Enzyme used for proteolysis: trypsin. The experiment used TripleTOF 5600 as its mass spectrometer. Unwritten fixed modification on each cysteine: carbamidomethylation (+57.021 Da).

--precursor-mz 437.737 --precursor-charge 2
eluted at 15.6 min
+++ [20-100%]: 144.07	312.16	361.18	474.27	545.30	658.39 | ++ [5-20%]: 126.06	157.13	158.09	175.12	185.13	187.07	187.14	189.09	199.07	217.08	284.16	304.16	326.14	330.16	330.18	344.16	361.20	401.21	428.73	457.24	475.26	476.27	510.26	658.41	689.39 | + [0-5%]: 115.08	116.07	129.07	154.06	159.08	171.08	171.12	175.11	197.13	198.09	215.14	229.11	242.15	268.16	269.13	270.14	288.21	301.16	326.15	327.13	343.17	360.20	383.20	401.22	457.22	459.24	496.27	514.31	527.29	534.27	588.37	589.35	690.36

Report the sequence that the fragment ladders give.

The precursor, m/z 437.737 with charge state 2+, has neutral mass 873.459 Da.

y ions, from the C-terminus, starting at water plus a proton (19.018):
y1 175.12: +156.10 = R
y2 304.16: +129.04 = E
y3 361.18: +57.02 = G
y4 474.27: +113.09 = L/I
y5 545.30: +71.03 = A
y6 658.39: +113.09 = L/I
Step from the last y ion to MH+: 216.08 = a gap that could be D + T, or E + S

From the N-terminus, the b series, with one proton (1.007) as its origin:
b2 217.08: +216.07 = a gap that could be D + T, or E + S
b3 330.16: +113.08 = L/I
b4 401.21: +71.05 = A

From these steps alone: [216.07]LALGER. Each L may be isoleucine.

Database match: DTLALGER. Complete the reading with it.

216.07 Da is DT, whose residues add up to 216.075.
Its calculated mass is 873.456 Da, and the precursor gives 873.459.

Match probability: 90%
Peak labels: {"545.30": "y5+", "658.39": "y6+", "474.27": "y4+", "361.18": "y3+", "312.16": "b3-H2O+", "189.09": "a2+", "217.08": "b2+", "157.13": "int(LA-CO)", "175.12": "y1+", "199.07": "b2-H2O+", "158.09": "y1-NH3+", "330.16": "b3+", "344.16": "y3-NH3+", "401.21": "b4+", "457.24": "y4-NH3+", "185.13": "int(LA)", "428.73": "precursor-H2O++", "187.07": "int(GE)", "187.14": "int(TL-CO)", "304.16": "y2+", "197.13": "int(TL-H2O)", "159.08": "int(GE-CO)", "242.15": "int(ALG)", "383.20": "b4-H2O+", "496.27": "b5-H2O+", "215.14": "int(TL)", "343.17": "y3-H2O+", "527.29": "y5-H2O+"}